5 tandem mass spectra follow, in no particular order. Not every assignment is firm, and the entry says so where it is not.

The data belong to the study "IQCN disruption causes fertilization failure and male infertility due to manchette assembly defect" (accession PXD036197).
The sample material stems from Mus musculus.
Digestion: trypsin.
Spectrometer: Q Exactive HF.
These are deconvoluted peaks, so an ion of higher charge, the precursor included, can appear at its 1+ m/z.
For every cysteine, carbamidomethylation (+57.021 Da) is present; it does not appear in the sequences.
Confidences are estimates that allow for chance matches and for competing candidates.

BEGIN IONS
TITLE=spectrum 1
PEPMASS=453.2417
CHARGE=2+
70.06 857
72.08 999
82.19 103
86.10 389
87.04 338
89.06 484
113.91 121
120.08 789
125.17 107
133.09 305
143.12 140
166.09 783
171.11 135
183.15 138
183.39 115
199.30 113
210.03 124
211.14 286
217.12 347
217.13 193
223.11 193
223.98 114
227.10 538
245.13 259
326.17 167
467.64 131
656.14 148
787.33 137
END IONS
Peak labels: none made
Candidates: no peptide assigned

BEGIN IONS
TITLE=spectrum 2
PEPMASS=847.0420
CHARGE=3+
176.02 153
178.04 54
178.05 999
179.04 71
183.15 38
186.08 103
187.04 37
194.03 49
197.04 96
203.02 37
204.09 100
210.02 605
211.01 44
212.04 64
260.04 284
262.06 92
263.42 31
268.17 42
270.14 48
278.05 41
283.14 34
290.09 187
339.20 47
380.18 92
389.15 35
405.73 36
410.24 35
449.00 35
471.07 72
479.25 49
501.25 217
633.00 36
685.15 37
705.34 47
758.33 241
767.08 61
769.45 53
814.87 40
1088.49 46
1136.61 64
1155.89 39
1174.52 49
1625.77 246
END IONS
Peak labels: none made
Candidates: unassigned

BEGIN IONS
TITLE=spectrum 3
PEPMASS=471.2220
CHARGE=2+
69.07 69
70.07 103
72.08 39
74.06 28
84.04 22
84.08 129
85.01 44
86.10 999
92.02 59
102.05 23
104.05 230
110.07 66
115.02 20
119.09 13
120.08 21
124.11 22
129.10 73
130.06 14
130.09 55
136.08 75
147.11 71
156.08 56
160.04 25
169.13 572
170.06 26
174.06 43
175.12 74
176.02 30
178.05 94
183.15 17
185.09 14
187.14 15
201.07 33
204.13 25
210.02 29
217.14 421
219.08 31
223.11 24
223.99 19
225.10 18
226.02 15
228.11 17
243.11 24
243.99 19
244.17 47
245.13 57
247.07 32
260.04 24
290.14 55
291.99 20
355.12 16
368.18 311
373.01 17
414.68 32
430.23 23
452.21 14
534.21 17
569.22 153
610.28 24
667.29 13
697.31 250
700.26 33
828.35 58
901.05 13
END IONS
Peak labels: 175.12 y1+, 610.28 y4+, 697.31 y5+, 828.35 y6+, 414.68 y6++, 245.13 b2+, 217.14 a2+, 201.07 MS-H2O internal, 219.08 MS internal, 84.08 immonium K-NH3, 86.10 immonium L/I, 104.05 immonium M
Candidates:
#1 IMSCKM(ox)R - tentative

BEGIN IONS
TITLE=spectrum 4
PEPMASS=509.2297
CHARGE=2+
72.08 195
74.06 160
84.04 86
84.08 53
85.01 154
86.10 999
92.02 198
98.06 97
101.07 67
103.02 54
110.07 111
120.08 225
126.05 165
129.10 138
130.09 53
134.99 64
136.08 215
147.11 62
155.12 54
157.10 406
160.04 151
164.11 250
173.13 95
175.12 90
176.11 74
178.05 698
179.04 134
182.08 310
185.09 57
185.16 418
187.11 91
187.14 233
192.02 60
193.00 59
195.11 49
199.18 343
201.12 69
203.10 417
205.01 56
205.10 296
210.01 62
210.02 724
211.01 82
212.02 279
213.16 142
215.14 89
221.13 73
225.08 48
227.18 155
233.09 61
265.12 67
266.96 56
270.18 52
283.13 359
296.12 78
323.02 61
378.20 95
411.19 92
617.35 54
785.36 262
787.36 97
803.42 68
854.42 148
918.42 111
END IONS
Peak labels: none made
Candidates: not identified

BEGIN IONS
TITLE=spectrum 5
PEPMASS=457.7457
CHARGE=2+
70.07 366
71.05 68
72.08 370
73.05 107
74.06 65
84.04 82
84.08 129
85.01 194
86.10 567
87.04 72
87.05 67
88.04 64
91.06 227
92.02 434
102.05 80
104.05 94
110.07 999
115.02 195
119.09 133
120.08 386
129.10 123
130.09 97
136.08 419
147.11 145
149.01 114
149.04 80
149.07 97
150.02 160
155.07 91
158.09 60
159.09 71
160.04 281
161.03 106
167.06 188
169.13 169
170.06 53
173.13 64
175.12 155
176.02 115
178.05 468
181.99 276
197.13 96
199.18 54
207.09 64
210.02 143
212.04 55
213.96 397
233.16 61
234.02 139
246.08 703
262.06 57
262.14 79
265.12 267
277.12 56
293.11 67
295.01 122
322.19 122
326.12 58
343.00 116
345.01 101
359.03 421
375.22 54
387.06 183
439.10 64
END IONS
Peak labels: none made
Candidates: unknown